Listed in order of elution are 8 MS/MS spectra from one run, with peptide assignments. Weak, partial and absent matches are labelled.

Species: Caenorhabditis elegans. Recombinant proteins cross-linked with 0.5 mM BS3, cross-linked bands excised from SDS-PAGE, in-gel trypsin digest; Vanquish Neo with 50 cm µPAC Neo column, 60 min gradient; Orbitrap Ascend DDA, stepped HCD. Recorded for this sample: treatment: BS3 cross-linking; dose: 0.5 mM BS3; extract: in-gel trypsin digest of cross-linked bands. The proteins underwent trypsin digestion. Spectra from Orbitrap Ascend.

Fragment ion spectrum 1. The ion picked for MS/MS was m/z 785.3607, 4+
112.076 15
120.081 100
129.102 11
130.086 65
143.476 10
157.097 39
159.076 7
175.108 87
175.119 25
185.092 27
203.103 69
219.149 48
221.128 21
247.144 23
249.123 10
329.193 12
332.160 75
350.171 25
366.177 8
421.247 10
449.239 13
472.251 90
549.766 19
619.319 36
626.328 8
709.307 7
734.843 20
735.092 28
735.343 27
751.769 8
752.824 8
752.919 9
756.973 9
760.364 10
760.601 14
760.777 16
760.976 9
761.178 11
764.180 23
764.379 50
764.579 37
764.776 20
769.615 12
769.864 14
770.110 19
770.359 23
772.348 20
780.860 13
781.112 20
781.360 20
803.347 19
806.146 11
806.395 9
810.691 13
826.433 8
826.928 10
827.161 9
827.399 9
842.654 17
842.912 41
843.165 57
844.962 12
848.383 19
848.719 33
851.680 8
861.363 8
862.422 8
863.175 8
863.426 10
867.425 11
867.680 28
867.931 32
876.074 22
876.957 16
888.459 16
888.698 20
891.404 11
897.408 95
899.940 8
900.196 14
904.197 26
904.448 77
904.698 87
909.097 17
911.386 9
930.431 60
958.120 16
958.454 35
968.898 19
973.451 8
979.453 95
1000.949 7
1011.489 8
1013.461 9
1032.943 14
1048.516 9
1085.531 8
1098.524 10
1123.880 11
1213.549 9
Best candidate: TTFVFLDHLKDTDTSGM(ox)DSTM(diox)KFPAER
Estimated confidence: 0.85
Other contenders: anything else - 0.15
Cleavages seen: 18 of 26; Precursor neutral mass: 3137.414 Da
Peak labels:
- 175.119: y1
- 472.251: y4
- 619.319: y5
- 1011.489: y8
- 1098.524: y9
- 549.766: y9^2
- 1213.549: y10
- 709.307: y12^2
- 752.824: y13^2
- 803.347: y14^2
- 911.386: y16^2
- 968.898: y17^2
- 1032.943: y18^2
- 772.348: y20^3
- 810.691: y21^3
- 848.383: y22^3
- 897.408: y23^3
- 930.431: y24^3
- 979.453: y25^3
- 734.843: y25^4
- 203.103: b2
- 350.171: b3
- 449.239: b4
- 1000.949: y18-CH4SO^2
- 185.092: b2-H2O
- 332.160: b3-H2O
- 175.108: a2
- 421.247: a4
- 780.860: p-H2O^4
- 781.112: p-NH3^4
- 219.149: internal FV-CO
- 221.128: internal TF-CO
- 247.144: internal FV
- 249.123: internal TF
- 366.177: internal LDH
- 120.081: imm F
- 735.092: y25^4 isotope
- 735.343: y25^4 2nd isotope
- 781.360: p-NH3^4 isotope
- 848.719: y22^3 isotope

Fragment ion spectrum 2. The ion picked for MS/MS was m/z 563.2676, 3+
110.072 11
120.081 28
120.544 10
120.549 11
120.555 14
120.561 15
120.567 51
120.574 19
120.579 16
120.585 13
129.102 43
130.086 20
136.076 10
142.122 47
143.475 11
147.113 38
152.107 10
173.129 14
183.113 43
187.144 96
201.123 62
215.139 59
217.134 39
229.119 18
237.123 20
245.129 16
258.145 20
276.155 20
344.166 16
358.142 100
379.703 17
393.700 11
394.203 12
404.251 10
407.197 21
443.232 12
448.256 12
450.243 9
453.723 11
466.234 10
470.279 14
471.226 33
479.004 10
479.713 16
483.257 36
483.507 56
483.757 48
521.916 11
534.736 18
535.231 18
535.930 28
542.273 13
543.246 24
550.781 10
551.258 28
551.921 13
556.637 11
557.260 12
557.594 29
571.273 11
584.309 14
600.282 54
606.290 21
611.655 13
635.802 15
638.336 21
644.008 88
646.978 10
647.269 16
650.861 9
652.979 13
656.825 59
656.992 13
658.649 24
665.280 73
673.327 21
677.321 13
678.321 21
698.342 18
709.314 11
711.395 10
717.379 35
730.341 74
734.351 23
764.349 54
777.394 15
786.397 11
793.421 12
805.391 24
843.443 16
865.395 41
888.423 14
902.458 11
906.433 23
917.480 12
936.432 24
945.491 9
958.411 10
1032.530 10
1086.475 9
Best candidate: not identified
Precursor neutral mass: 1686.781 Da

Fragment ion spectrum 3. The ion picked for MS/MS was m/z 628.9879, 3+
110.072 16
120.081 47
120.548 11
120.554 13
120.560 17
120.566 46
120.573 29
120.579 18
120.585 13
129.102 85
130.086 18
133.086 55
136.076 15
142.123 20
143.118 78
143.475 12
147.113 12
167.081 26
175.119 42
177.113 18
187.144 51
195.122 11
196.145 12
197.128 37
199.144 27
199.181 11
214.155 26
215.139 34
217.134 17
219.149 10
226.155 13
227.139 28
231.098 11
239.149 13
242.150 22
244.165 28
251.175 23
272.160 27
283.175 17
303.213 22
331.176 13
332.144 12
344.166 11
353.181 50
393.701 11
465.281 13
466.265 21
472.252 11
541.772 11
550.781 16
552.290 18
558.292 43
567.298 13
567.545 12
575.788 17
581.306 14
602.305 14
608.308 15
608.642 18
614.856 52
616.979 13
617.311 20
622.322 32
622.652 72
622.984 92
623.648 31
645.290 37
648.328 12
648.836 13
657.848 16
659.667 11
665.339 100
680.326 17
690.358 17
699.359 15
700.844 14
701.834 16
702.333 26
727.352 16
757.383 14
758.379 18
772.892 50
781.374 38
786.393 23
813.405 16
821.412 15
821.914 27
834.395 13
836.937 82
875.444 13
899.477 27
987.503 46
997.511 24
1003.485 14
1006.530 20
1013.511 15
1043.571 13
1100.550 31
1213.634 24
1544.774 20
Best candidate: QLQLLGFNIDADTEKR with an aluminium ion in place of three protons (+23.958 Da); the site is not settled
Estimated confidence: 0.40
Other contenders: anything else - 0.60
Precursor neutral mass: 1883.942 Da
Peak labels:
- 175.119: y1
- 303.213: y2
- 648.328: y5
- 645.290: y11^2
- 701.834: y12^2
- 758.379: y13^2
- 242.150: b2
- 702.333: y6-NH3
- 813.405: y14-H2O^2
- 353.181: b3-NH3
- 465.281: b4-H2O
- 466.265: b4-NH3
- 214.155: a2
- 622.984: p-H2O^3
- 120.081: imm F

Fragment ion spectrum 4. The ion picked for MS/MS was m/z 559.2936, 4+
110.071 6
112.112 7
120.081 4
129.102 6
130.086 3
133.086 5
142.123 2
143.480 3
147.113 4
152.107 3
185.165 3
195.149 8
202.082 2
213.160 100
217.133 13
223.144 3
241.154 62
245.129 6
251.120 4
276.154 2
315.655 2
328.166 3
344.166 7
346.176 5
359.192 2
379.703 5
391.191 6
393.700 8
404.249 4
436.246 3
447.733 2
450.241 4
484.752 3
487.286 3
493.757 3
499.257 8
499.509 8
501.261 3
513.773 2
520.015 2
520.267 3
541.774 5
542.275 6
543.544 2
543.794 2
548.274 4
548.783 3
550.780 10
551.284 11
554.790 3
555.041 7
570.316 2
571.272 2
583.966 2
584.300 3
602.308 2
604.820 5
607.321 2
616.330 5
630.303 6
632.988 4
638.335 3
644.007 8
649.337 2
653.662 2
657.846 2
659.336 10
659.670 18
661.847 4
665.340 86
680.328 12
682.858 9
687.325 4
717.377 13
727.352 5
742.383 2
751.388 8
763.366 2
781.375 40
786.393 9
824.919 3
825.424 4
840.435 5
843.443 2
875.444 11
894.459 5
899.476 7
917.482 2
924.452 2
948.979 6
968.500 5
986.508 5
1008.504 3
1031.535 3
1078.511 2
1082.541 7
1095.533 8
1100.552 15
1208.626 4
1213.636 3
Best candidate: (+26)-ITPFTFHGVISNITEM(ox)KEK
Estimated confidence: 0.70
Other contenders: anything else - 0.30
Precursor neutral mass: 2233.145 Da
Peak labels:
- 147.113: y1
- 276.154: y2
- 404.249: y3
- 551.284: y4
- 680.328: y5
- 781.375: y6
- 391.191: y6^2
- 894.459: y7
- 447.733: y7^2
- 1008.504: y8
- 1095.533: y9
- 548.274: y9^2
- 1208.626: y10
- 682.858: y12^2
- 751.388: y13^2
- 501.261: y13^3
- 824.919: y14^2
- 875.444: y15^2
- 583.966: y15^3
- 948.979: y16^2
- 632.988: y16^3
- 665.340: y17^3
- 499.257: y17^4
- 241.154: b2
- 513.773: b9^2
- 570.316: b10^2
- 129.102: y1-H2O
- 130.086: y1-NH3
- 487.286: y4-CH4SO
- 616.330: y5-CH4SO
- 717.377: y6-CH4SO
- 763.366: y6-H2O
- 359.192: y6-CH4SO^2
- 1031.535: y9-CH4SO
- 1078.511: y9-NH3
- 742.383: y13-H2O^2
- 843.443: y15-CH4SO^2
- 223.144: b2-H2O
- 661.847: b12-H2O^2
- 112.112: a1
- 213.160: a2
- 554.790: p-H2O^4
- 555.041: p-NH3^4
- 202.082: internal SN
- 217.133: internal PF-CO
- 245.129: internal PF
- 328.166: internal TPF-H2O
- 346.176: internal TPF
- 630.303: internal PFTFH
- 687.325: internal PFTFHG
- 110.071: imm H
- 120.081: imm F
- 499.509: y17^4 isotope
- 584.300: y15^3 isotope
- 825.424: y14^2 isotope

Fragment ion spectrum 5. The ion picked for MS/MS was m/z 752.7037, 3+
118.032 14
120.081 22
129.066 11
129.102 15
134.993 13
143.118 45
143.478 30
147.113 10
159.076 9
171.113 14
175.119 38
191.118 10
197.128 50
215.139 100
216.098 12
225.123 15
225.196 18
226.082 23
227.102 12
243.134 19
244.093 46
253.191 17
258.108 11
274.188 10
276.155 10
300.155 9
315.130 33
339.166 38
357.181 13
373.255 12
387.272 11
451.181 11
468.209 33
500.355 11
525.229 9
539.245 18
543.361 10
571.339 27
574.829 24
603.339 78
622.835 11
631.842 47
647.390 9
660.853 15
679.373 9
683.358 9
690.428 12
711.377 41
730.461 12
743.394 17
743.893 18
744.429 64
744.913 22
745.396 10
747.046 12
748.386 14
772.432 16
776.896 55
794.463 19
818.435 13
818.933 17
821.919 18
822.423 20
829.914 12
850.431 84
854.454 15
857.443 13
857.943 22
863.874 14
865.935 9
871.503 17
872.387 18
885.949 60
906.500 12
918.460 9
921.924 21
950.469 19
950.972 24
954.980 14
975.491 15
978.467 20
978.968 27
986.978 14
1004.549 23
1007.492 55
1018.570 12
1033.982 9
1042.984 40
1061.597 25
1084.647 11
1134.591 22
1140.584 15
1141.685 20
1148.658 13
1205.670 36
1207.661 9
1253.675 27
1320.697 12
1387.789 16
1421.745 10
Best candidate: EINEAFMTDPEK(cam)FM(ox)LLVR
Estimated confidence: 0.50
Other contenders: EINEAFMTDPE(cam)KFM(ox)LLVR - 0.20; anything else - 0.30
Precursor neutral mass: 2255.089 Da
Peak labels under the best match:
- 175.119: y1
- 274.188: y2
- 387.272: y3
- 500.355: y4
- 647.390: y5
- 794.463: y6
- 1205.670: y9
- 603.339: y9^2
- 1320.697: y10
- 660.853: y10^2
- 1421.745: y11
- 711.377: y11^2
- 776.896: y12^2
- 850.431: y13^2
- 885.949: y14^2
- 950.469: y15^2
- 1007.492: y16^2
- 243.134: b2
- 730.461: y6-CH4SO
- 571.339: y9-CH4SO^2
- 679.373: y11-CH4SO^2
- 818.435: y13-CH4SO^2
- 975.491: y16-CH4SO^2
- 225.123: b2-H2O
- 339.166: b3-H2O
- 468.209: b4-H2O
- 539.245: b5-H2O
- 215.139: a2
- 315.130: internal NEA
- 120.081: imm F
- 818.933: y13-CH4SO^2 isotope
- 950.972: y15^2 isotope

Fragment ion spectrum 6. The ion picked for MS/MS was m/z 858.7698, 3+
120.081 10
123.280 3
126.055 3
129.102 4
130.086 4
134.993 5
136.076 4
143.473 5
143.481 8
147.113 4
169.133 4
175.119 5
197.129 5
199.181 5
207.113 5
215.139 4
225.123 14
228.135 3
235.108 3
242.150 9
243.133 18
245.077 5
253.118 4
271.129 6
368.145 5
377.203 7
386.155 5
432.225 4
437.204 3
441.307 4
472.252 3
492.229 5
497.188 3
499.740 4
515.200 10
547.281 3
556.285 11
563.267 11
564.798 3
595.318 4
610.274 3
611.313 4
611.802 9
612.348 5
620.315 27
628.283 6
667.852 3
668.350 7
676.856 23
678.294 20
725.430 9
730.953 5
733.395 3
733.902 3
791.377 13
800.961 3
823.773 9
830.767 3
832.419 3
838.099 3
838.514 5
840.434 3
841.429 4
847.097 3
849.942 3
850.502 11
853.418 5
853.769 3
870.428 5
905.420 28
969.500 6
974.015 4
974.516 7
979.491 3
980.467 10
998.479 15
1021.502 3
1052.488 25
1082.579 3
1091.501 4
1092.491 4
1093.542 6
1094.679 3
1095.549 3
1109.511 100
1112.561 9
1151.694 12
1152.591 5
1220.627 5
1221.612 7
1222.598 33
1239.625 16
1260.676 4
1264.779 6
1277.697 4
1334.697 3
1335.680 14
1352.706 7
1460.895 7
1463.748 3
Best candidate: (ac)-EVDEINKQLQLLGFNIDADTEK
Estimated confidence: 0.50
Other contenders: anything else - 0.50
Precursor neutral mass: 2573.288 Da
Peak labels:
- 147.113: y1
- 377.203: y3
- 492.229: y4
- 563.267: y5
- 678.294: y6
- 791.377: y7
- 905.420: y8
- 1052.488: y9
- 1109.511: y10
- 1222.598: y11
- 611.802: y11^2
- 1335.680: y12
- 668.350: y12^2
- 1463.748: y13
- 974.015: y17^2
- 1152.591: y20^2
- 271.129: b2
- 386.155: b3
- 515.200: b4
- 628.283: b5
- 870.428: b7
- 998.479: b8
- 499.740: b8^2
- 556.285: b9^2
- 1239.625: b10
- 620.315: b10^2
- 1352.706: b11
- 676.856: b11^2
- 733.395: b12^2
- 129.102: y1-H2O
- 130.086: y1-NH3
- 1091.501: y10-H2O
- 1092.491: y10-NH3
- 253.118: b2-H2O
- 368.145: b3-H2O
- 497.188: b4-H2O
- 610.274: b5-H2O
- 980.467: b8-H2O
- 547.281: b9-H2O^2
- 1221.612: b10-H2O
- 611.313: b10-H2O^2
- 1334.697: b11-H2O
- 667.852: b11-H2O^2
- 243.133: a2
- 228.135: internal IN
- 242.150: internal QL
- 245.077: internal DE
- 432.225: internal LGFN
- 120.081: imm F
- 733.902: b12^2 isotope
- 974.516: y17^2 isotope

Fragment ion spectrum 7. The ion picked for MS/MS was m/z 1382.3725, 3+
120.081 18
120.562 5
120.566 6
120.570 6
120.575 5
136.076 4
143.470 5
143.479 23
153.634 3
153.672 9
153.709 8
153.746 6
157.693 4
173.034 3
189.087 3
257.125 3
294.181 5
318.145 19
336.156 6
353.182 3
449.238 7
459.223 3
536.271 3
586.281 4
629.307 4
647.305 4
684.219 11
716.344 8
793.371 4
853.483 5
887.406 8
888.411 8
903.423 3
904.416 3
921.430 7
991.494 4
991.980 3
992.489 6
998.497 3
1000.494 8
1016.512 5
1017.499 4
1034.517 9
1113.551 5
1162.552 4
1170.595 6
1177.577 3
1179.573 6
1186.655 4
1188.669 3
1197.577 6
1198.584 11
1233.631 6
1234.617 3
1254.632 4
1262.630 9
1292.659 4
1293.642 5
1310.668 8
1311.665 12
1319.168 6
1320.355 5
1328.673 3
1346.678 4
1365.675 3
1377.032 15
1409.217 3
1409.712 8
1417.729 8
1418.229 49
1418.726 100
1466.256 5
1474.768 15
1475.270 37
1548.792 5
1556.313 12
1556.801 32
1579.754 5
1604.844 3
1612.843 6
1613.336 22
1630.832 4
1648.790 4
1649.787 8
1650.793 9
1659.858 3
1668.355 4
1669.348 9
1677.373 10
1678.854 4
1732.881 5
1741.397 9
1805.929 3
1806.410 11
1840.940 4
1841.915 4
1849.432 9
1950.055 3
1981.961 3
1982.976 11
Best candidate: STFLSEQQLYLPTLGIEN(deam)KPHVAFEMGLLGNSGMFFK
Estimated confidence: 0.75
Other contenders: anything else - 0.25
Precursor neutral mass: 4144.096 Da
Peak labels:
- 294.181: y2
- 629.307: y5
- 716.344: y6
- 887.406: y8
- 1000.494: y9
- 1170.595: y11
- 1648.790: y15
- 1981.961: y18
- 991.494: y18^2
- 1177.577: y21^2
- 1262.630: y23^2
- 1319.168: y24^2
- 1418.229: y26^2
- 1474.768: y27^2
- 1556.313: y28^2
- 1612.843: y29^2
- 189.087: b2
- 336.156: b3
- 449.238: b4
- 536.271: b5
- 793.371: b7
- 921.430: b8
- 1034.517: b9
- 1197.577: b10
- 1310.668: b11
- 1678.854: b15
- 1409.217: y26-H2O^2
- 1409.712: y26-NH3^2
- 1466.256: y27-NH3^2
- 1668.355: y30-NH3^2
- 318.145: b3-H2O
- 647.305: b6-H2O
- 903.423: b8-H2O
- 904.416: b8-NH3
- 1016.512: b9-H2O
- 1017.499: b9-NH3
- 1179.573: b10-H2O
- 1292.659: b11-H2O
- 1293.642: b11-NH3
- 1604.844: b14-NH3
- 120.081: imm F
- 136.076: imm Y
- 888.411: y8 isotope
- 1311.665: b11 isotope
- 1418.726: y26^2 isotope
- 1475.270: y27^2 isotope
- 1556.801: y28^2 isotope
- 1613.336: y29^2 isotope

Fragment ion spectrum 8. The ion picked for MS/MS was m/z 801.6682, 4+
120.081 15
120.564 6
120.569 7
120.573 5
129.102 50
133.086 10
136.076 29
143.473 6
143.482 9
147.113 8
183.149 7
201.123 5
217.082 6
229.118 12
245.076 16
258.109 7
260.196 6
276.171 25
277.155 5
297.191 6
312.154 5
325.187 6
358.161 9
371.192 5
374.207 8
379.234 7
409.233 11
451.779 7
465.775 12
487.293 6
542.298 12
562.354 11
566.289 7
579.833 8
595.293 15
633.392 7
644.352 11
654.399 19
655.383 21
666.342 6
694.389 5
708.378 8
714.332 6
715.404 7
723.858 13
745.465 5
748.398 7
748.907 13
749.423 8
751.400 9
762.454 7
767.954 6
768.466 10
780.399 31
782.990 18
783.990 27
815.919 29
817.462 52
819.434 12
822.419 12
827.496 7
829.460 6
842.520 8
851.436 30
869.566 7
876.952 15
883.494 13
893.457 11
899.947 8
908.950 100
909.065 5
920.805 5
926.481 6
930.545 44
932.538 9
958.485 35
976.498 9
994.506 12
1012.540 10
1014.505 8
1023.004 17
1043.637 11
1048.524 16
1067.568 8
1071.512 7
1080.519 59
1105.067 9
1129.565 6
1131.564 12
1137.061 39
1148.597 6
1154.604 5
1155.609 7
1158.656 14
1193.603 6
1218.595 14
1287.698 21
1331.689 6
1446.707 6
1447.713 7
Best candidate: FKPAPLYILDEVDAALDLSHTANIGMM(ox)IK at M+1
Estimated confidence: 0.50
Other contenders: FKPAPLYILDEVDAALDLSHTANIGM(ox)MIK at M+1 - 0.45
Precursor neutral mass: 3202.644 Da (M+1 peak)
Peak labels under the best match:
- 147.113: y1
- 260.196: y2
- 595.293: y5
- 708.378: y6
- 822.419: y7
- 893.457: y8
- 994.506: y9
- 1131.564: y10
- 566.289: y10^2
- 1218.595: y11
- 1331.689: y12
- 666.342: y12^2
- 1446.707: y13
- 723.858: y13^2
- 780.399: y14^2
- 815.919: y15^2
- 851.436: y16^2
- 908.950: y17^2
- 958.485: y18^2
- 1023.004: y19^2
- 1080.519: y20^2
- 1137.061: y21^2
- 1193.603: y22^2
- 976.498: y27^3
- 276.171: b2
- 654.399: b6
- 817.462: b7
- 409.233: b7^2
- 930.545: b8
- 465.775: b8^2
- 1043.637: b9
- 1158.656: b10
- 579.833: b10^2
- 1287.698: b11
- 644.352: b11^2
- 751.400: b13^2
- 1155.609: b21^2
- 129.102: y1-H2O
- 829.460: y8-CH4SO
- 1067.568: y10-CH4SO
- 1154.604: y11-CH4SO
- 748.398: y14-CH4SO^2
- 819.434: y16-CH4SO^2
- 876.952: y17-CH4SO^2
- 899.947: y17-H2O^2
- 926.481: y18-CH4SO^2
- 1048.524: y20-CH4SO^2
- 1071.512: y20-H2O^2
- 1105.067: y21-CH4SO^2
- 201.123: internal LS
- 217.082: internal DE-CO
- 229.118: internal LD
- 245.076: internal DE
- 258.109: internal DAA
- 277.155: internal LY
- 297.191: internal KPA
- 358.161: internal LDE
- 371.192: internal DAAL
- 374.207: internal PLY
- 379.234: internal PAPL
- 487.293: internal PLYI
- 542.298: internal PAPLY
- 655.383: internal PAPLYI
- 715.404: internal PLYILD
- 120.081: imm F
- 136.076: imm Y
- 1447.713: y13 isotope